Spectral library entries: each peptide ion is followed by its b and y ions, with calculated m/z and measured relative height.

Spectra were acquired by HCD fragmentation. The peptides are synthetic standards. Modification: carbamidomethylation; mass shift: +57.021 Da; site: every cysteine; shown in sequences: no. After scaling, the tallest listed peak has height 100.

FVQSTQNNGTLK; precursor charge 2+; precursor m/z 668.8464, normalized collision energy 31
147.113   13 "y1+", 247.144   40 "b2+", 260.197   9 "y2+", 361.245   5 "y3+",
375.203   21 "b3+", 387.709   2 "y7++", 418.266   13 "y4+", 438.233   4 "y8++",
462.235   3 "b4+", 532.309   17 "y5+", 545.778   6 "y10++", 595.312   1 "y11++",
646.352   34 "y6+", 774.410   21 "y7+", 875.458   37 "y8+", 962.490   100 "y9+",
1090.549   59 "y10+", 1189.617   2 "y11+"

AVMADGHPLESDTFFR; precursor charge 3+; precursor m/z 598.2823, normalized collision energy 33
171.113   41 "b2+", 175.119   8 "y1+", 302.153   5 "b3+", 322.187   3 "y2+",
469.256   3 "y3+", 556.275   10 "y9++", 570.303   20 "y4+", 624.804   6 "y10++",
653.315   7 "y11++", 685.330   3 "y5+", 710.828   12 "y12++", 746.347   30 "y13++",
772.362   13 "y6+", 811.867   49 "y14++", 861.401   1 "y15++", 901.405   11 "y7+",
1014.489   8 "y8+", 1111.542   100 "y9+"

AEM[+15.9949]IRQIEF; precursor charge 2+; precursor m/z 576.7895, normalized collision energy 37
166.086   100 "y1+", 201.087   49 "b2+", 295.129   3 "y2+", 309.157   5 "b5++",
348.122   23 "b3+", 373.187   16 "b6++", 617.308   39 "b5+", 692.373   31 "y5+",
745.366   81 "b6+", 805.457   33 "y6+", 858.450   36 "b7+", 952.492   20 "y7+",
987.493   22 "b8+"